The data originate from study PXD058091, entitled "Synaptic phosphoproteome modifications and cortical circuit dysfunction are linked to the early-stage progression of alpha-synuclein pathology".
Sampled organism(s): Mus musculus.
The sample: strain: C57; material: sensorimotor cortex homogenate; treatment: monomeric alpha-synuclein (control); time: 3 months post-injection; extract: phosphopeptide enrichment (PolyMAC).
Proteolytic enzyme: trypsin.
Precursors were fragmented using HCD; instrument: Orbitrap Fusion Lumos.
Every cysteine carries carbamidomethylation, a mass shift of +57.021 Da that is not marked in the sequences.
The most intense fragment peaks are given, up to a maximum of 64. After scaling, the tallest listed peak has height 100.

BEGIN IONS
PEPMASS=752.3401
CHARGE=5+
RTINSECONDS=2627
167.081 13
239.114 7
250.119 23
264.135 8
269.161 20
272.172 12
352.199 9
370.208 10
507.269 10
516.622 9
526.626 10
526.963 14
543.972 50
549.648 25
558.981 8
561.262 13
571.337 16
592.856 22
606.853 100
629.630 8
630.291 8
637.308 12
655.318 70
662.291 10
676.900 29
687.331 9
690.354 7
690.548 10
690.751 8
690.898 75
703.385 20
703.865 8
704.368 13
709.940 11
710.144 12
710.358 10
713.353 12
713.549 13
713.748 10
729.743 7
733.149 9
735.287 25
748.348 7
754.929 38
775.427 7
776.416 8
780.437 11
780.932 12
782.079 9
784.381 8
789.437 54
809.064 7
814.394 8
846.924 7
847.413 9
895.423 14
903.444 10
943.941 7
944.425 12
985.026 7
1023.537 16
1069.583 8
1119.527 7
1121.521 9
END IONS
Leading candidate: AQGIRPRPPPAAPAQS[+79.9663]PPQS[+79.9663]PAHS[+79.9663]PPGS[+79.9663]PVHTHI
Reliability: 90%
Precursor mass error: +3.3 ppm
Explained intensity: 40%
Taxon: Mus musculus
Neutral mass: 3756.664 Da
Order taken from the database: A1-I4, R5-A11, P13-A14, S16-S24, G27-S28, P29-V30, H31-T32, H33-I34
Identified fragments:
* 606.853 = b12++
* 690.898 = b14++
* 789.437 = b16-H3PO4++
* 754.929 = b15++
* 703.385 = y6
* 269.161 = y2
* 571.337 = b11++
* 1023.537 = y10-H3PO4
* 561.262 = y10++
* 944.425 = b26+++
* 370.208 = b4
* 507.269 = y4
* 352.199 = y6++
* 1121.521 = y10
* 748.348 = y14-H3PO4++
* 239.114 = b3-H2O